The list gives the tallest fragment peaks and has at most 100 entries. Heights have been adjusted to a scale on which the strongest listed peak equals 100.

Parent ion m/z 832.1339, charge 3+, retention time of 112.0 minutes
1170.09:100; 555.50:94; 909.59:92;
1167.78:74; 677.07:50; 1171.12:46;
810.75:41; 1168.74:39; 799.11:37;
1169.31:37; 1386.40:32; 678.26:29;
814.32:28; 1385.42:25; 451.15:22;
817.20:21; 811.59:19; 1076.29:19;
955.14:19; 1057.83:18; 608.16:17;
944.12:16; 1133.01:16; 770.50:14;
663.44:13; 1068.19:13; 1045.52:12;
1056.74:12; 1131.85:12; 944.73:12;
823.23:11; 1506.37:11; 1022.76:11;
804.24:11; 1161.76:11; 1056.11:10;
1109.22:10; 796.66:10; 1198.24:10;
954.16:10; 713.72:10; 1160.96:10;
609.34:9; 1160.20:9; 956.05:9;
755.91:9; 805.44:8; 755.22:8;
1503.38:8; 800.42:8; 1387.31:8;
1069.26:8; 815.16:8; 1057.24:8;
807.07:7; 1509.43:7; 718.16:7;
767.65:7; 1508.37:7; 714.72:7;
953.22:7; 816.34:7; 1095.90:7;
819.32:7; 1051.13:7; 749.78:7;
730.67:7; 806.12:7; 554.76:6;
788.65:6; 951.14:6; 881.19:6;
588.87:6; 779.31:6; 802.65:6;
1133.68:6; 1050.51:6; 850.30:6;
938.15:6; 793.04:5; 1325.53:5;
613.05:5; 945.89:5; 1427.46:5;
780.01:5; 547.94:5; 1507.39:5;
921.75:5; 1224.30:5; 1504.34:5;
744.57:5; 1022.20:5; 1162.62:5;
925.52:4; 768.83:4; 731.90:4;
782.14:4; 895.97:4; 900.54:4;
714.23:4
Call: (tmtpro)-TSDFAEITTDK(tmtpro)PEK(tmtpro) (very high, 99%)
PTMs: a TMTpro tag on the N-terminus, a TMTpro tag on K11 and a TMTpro tag on K14 | Elemental formula: C92[13C]21H183N19[15N]6O36 | Error: +0.6 ppm | Share of listed intensity explained: 34% | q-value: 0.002 | Observed mass: 2493.380 Da | Peptide ends: one end was not made by the enzyme | Residues the ladder does not order: T1-D3, A5-E6, T9-D10, P12-E13
Identified fragments:
451.15,y1
555.50,y4++
608.16,b3
663.44,y6++
677.07,y3
678.26,y3 isotope
713.72,y7++
755.22,b4
770.50,y8++
909.59,b11++
944.12,y11++
955.14,b6
956.05,b6 isotope
1022.76,b13++
1068.19,b7
1069.26,b7 isotope
1169.31,b8
1325.53,y6
1385.42,b10

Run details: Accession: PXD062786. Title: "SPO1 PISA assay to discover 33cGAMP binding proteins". Organism(s): Bacillus phage SPO1. Sample conditions: material: phage-infected cell lysate; extract: soluble protein after heat treatment (PISA); multiplexed conditions: buffer control, 3′3′-cGAMP 200 µM, 3′3′-cGG 200 µM; heat gradient 48–58 °C. Digestion was done with trypsin. For these measurements the instrument was Orbitrap Eclipse and fragmentation was done by CID. MS2 resolution: low (0.5 m/z tolerance).